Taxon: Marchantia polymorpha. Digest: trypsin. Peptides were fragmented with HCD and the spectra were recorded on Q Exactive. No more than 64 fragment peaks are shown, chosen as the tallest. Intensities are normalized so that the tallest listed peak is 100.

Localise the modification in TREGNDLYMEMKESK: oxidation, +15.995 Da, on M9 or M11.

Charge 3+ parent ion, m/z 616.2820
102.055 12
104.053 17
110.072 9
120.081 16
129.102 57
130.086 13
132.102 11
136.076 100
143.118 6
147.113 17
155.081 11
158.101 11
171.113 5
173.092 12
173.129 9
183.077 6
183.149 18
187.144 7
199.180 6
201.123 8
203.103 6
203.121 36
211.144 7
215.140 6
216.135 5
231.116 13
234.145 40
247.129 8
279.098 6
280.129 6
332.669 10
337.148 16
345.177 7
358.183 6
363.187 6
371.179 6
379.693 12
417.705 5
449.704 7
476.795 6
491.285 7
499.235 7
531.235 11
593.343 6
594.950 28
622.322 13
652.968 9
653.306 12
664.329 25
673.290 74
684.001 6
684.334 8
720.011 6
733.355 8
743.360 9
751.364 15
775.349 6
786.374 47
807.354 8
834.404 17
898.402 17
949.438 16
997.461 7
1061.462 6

Supporting ion data: y5 at 622.322 and y6 at 751.364. Fit: M9, not M11. M9 carries the modification: TREGNDLYM[Oxidation]EMKESK.

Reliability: 0.99
Explained peaks: 136.076 = imm(Y); 673.290 = b6; 129.102 = y1-18; 786.374 = b7; 234.145 = y2; 594.950 = parent-64(3+); 104.053 = imm(M); 147.113 = y1; 834.404 = y7-64; 898.402 = y7; 337.148 = b6(2+); 949.438 = b8; 751.364 = y6; 622.322 = y5; 130.086 = y1-17; 173.092 = y3-18(2+); 102.055 = imm(E); 531.235 = y8(2+); 807.354 = b13(2+); 733.355 = y6-18; 491.285 = y4; 499.235 = y8-64(2+); 345.177 = y3-18; 997.461 = y8-64; 449.704 = y7(2+); 363.187 = y3; 1061.462 = y8; 417.705 = y7-64(2+); 216.135 = y2-18